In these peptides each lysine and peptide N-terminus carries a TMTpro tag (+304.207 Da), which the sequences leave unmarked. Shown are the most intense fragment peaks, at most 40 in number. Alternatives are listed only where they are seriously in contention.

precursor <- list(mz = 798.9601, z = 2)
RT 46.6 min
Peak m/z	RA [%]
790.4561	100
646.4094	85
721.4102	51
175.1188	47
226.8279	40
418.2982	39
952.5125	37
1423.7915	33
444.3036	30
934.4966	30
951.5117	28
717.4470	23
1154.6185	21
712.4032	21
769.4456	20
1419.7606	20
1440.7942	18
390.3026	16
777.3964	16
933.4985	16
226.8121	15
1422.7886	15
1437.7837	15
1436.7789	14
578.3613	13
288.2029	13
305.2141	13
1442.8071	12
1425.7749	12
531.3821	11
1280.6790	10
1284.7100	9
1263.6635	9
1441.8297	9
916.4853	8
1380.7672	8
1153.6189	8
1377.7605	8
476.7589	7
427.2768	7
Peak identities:
y1+: 175.1188
y3+: 444.3036
y8+: 951.5117
b1+: 418.2982
b2+: 531.3821
b3+: 646.4094
b4+: 717.4470
b8+: 1153.6189
y3-NH3+: 427.2768
y8-H2O+: 933.4985
a1+: 390.3026
cleaved tag: 305.2141
Assignment: ILDAPHSDLRR
Chance of being right: 0.99
Formula: C63[13C]7H118N20[15N]2O20
Precursor error: -0.7 ppm
Intensity explained: 36%
Organism: Bdellovibrio bacteriovorus
Precursor neutral mass: 1595.906 Da
Stretches of unproven order: P5-D8, L9-R10

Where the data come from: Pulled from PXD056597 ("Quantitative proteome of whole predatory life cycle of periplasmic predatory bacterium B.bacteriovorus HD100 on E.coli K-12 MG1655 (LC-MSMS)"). Species sampled: Bdellovibrio bacteriovorus HD100. Sample details: strain: HD100 and K-12 MG1655; material: cell pellet; genotype: wild type; medium: Ca/HEPES buffer. Digest: trypsin. Instrument: Orbitrap Fusion Lumos.